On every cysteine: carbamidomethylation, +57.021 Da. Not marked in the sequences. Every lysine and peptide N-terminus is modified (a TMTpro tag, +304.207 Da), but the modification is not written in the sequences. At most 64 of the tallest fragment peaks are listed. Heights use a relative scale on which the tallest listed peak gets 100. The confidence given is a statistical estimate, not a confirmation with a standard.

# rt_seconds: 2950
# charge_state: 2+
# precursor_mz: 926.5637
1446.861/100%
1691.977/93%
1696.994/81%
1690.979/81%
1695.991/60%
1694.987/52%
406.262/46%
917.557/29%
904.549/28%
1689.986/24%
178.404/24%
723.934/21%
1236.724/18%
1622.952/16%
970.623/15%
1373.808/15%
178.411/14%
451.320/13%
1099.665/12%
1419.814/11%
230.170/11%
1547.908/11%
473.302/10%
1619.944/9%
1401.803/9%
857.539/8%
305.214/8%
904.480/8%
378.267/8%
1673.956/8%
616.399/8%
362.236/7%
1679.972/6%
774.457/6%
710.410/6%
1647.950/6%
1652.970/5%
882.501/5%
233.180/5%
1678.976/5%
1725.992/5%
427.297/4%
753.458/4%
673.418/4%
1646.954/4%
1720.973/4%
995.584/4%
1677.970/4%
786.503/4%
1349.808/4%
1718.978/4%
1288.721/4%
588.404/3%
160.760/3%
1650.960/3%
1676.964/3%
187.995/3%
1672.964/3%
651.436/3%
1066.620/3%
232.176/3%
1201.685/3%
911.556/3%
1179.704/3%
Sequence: unidentified
Measured neutral mass: 1851.113 Da

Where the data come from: Sample species: Homo sapiens. For digestion, trypsin was used. Peptides were fragmented with HCD and the spectra were recorded on Orbitrap Fusion Lumos.